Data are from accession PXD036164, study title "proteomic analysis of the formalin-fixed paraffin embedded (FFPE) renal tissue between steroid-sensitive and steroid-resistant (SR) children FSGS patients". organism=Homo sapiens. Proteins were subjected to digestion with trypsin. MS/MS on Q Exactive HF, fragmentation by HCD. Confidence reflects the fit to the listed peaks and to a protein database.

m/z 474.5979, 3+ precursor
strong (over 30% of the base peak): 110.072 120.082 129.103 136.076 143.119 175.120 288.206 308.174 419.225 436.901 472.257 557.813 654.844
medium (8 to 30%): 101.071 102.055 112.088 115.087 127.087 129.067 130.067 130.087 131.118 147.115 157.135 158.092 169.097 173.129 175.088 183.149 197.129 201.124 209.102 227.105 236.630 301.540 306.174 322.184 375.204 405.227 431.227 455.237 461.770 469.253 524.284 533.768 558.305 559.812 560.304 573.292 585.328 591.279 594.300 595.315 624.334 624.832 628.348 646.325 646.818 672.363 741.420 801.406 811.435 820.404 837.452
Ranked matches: {"IH(cam)FRPELPAER": "70%"}
Fragment matches: 102.055 imm E, 110.072 imm H, 112.088 imm R-NH3, 120.082 imm F, 158.092 y1-NH3, 169.097 int(PA), 175.120 y1, 227.105 int(PE), 236.630 y4++, 306.174 b4++, 308.174 b2, 375.204 y3, 419.225 b6++, 436.901 y10+++, 455.237 b3, 472.257 y4, 524.284 b8++, 557.813 y9++, 559.812 b9++, 585.328 y5, 595.315 int(H(cam)FRP), 624.334 b10++, 624.832 b10++ iso1, 646.325 y10-NH3++, 654.844 y10++, 811.435 y7, 820.404 b6-NH3, 837.452 b6